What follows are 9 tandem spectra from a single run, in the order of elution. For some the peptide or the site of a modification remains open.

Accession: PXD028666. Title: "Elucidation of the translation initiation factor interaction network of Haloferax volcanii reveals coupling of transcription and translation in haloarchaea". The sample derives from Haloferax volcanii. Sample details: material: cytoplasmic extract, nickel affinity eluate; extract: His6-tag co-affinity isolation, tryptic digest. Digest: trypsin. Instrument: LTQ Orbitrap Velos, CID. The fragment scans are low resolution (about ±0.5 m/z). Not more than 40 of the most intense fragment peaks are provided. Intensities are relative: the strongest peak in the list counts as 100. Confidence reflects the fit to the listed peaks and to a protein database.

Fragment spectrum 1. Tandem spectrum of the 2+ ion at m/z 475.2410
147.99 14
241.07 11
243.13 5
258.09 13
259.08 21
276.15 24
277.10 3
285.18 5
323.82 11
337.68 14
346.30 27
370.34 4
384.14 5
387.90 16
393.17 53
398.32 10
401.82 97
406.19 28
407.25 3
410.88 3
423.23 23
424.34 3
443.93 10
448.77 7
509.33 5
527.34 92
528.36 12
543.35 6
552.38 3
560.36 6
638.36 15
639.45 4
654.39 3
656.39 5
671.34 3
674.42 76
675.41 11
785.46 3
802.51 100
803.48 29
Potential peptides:
1) AGRLEFQE, fairly confident
Formula: C41H64N12O14
Matched peaks:
mz,ion
147.99,y1+
258.09,y2-H2O+
259.08,y2-NH3+
276.15,y2+
285.18,b3+
337.68,b6++
370.34,a4+
398.32,b4+
401.82,b7++
406.19,y3-NH3+
407.25,y3-NH3+ isotope
423.23,y3+
424.34,y3+ isotope
509.33,b5-H2O+
527.34,b5+
528.36,b5+ isotope
552.38,y4+
656.39,b6-H2O+
674.42,b6+
675.41,b6+ isotope
785.46,b7-NH3+
802.51,b7+

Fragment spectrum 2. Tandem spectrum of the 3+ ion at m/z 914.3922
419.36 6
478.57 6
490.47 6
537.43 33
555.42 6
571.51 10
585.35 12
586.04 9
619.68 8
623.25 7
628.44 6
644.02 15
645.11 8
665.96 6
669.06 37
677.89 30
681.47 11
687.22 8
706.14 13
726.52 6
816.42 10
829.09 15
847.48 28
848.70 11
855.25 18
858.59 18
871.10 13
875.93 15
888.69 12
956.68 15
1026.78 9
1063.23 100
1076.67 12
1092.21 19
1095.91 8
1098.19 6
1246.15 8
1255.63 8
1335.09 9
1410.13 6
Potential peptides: no peptide assigned

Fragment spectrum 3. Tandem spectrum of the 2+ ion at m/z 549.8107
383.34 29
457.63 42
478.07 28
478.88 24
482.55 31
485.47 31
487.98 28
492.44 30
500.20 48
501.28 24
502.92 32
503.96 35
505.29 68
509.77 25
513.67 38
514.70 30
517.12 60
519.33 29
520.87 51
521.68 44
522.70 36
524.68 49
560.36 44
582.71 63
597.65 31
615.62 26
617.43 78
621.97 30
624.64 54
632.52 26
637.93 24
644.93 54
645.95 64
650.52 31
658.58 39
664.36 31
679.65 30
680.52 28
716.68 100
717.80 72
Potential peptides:
1) ALVVVSPEER, doubtful
Matched peaks:
mz,ion
383.34,b4+
482.55,b5+
617.43,y5+
716.68,y6+

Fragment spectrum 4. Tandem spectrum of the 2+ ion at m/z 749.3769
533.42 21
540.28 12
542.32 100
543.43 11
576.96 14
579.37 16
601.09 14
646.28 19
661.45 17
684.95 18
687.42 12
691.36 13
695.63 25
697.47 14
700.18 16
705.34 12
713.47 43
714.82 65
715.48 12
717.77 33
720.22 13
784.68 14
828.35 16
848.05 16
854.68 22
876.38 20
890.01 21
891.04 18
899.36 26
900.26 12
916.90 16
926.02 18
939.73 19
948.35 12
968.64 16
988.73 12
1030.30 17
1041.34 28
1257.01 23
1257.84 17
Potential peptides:
1) IQNGWDEIPVNGR, leaning
Matched peaks:
mz,ion
542.32,y5+
543.43,y5+ isotope
784.68,y7+
899.36,y8+
900.26,y8+ isotope

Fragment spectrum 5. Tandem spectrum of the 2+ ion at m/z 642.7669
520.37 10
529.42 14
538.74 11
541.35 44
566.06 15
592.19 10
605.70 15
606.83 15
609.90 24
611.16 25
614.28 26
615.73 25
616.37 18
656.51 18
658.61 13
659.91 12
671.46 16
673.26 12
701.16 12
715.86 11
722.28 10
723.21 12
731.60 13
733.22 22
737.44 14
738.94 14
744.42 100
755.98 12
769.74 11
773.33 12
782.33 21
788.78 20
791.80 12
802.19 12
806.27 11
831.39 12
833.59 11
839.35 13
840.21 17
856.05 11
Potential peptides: none found

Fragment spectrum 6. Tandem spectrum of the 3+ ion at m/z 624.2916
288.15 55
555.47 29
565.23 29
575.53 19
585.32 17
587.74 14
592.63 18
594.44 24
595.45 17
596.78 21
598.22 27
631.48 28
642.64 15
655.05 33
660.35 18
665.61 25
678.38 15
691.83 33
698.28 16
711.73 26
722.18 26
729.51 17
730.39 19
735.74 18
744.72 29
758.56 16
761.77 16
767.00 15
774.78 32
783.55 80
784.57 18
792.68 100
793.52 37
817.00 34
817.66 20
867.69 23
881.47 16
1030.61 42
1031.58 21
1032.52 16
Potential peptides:
1) HTTSDSTMEHIIDDLR, fairly confident
Formula: C76H123N23O30S
Matched peaks:
mz,ion
288.15,y2+
555.47,b10-H2O++
631.48,y5+
665.61,y11++
730.39,b7+
744.72,y6+
783.55,b14-H2O++
792.68,b14++
817.00,y14++
867.69,y15++
881.47,y7+

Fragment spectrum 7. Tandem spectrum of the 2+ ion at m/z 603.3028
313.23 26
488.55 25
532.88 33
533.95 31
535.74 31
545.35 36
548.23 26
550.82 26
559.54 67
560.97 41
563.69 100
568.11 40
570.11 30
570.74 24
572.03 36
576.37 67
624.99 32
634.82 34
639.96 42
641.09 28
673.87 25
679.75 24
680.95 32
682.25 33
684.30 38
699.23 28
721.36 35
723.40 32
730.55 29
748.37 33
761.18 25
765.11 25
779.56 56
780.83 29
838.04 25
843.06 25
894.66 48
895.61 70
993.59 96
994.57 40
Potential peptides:
1) VLVDDTMWAR, tentative
Matched peaks:
mz,ion
488.55,y8-H2O++
563.69,y4+
779.56,y6+
894.66,y7+
993.59,y8+
994.57,y8+ isotope

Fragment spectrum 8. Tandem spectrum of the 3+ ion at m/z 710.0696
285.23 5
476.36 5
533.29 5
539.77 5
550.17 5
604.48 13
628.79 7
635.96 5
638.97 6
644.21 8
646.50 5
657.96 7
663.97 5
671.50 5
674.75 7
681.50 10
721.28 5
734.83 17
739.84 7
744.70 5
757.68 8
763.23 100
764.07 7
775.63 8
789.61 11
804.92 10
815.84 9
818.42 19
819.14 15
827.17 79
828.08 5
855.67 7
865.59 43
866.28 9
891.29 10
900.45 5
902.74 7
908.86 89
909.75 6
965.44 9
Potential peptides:
1) AGALYQGPITNLVVTDRLAR, fairly confident
Formula: C94H158N28O28
Matched peaks:
mz,ion
476.36,b5+
604.48,b6+
734.83,y13++
763.23,y14++
818.42,y15-NH3++ or y15-H2O++
827.17,y15++
908.86,y16++
965.44,y17++

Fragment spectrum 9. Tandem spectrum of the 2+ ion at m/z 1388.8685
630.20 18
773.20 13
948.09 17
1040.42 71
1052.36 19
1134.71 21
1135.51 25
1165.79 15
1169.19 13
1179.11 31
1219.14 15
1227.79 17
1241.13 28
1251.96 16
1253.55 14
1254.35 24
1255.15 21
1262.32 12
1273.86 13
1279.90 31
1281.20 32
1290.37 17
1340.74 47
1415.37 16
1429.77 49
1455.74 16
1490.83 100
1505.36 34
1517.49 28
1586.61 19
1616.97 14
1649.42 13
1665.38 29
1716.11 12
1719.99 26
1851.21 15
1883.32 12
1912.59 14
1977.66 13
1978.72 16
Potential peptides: unassigned